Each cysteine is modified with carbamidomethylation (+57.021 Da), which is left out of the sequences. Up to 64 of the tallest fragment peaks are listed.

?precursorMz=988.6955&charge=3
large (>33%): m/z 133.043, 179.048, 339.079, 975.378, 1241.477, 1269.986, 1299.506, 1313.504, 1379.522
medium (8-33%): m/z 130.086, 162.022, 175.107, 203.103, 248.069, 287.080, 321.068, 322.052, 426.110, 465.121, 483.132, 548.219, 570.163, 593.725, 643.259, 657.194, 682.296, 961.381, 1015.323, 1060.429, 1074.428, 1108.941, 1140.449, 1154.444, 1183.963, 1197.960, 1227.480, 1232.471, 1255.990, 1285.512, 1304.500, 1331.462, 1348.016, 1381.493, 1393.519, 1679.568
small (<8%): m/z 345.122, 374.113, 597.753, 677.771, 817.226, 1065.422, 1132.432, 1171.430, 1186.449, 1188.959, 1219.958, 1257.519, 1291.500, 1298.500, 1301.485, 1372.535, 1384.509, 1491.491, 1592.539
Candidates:
#1 TTCYRPSCCVSTCCRPTCSSGSCC | 0.99
Mass error: -1.0 ppm | Bond coverage: 17 of 23 | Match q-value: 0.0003 | From protein: Keratin-associated protein 4-2 (KRTAP4-2, Q9BYR5) | Residues: 113-136
Marked peaks: 133.04 imm. C(cam); 175.11 a2+; 179.05 y1+; 203.10 b2+; 248.07 int. SC; 321.07 y2-H2O+; 339.08 y2+; 345.12 b3-H2O+; 426.11 y3+; 465.12 y4-H2O+; 483.13 y4+; 570.16 y5+; 593.73 b9++; 643.26 b10++; 657.19 y6+; 677.77 b11-H2O++; 682.30 b5+; 817.23 y7+; 975.38 b15++; 1015.32 y9+; 1065.42 b17-H2O++; 1074.43 b17++; 1154.44 b18++; 1171.43 y10+; 1186.45 b9+; 1188.96 b19-H2O++; 1197.96 b19++; 1232.47 b20-H2O++; 1241.48 b20++; 1257.52 a10+; 1269.99 b21++; 1285.51 b10+; 1301.49 y21++; 1304.50 b22-H2O++; 1313.50 b22++; 1331.46 y11+; 1372.54 b11+; 1381.49 y22++; 1384.51 b23-H2O++; 1393.52 b23++; 1491.49 y12+; 1592.54 y13+; 1679.57 y14+

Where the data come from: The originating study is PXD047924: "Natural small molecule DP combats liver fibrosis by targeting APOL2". Sample origin: Homo sapiens. Conditions of this sample: strain: LX-2; material: hepatic stellate cells (live-cell labeling); comparison: 20 µM DP-PT probe versus 20 µM DP-PT probe plus 100 µM DP. Proteins were digested with trypsin. Fragmentation by HCD; spectra measured on Q Exactive.